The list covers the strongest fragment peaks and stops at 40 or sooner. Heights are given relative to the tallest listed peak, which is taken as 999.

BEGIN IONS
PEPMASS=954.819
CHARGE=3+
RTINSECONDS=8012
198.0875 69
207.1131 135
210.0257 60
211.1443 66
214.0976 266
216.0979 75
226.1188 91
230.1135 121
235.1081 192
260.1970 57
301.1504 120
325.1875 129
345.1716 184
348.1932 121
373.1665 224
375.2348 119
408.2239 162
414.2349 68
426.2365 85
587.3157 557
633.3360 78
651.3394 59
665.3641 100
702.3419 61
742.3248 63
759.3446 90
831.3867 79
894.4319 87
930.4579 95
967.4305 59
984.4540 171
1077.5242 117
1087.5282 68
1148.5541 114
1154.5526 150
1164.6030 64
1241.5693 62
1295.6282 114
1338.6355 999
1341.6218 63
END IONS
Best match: SFLATGLPKEAYTSEEWREMLYLK
Conf.: 60%
Other possibilities: none
Observed mass: 2861.435 Da
Assignments: 207.1131 [a2], 235.1081 [b2], 260.1970 [y2], 348.1932 [b3]

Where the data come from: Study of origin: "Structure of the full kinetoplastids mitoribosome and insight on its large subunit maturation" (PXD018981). The study covers Leishmania tarentolae and Trypanosoma cruzi cruzi. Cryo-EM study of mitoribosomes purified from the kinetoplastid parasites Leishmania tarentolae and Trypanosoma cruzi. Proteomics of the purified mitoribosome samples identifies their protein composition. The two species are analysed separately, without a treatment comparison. The sample was digested using trypsin. Tandem mass spectra were obtained on Q Exactive by means of HCD fragmentation.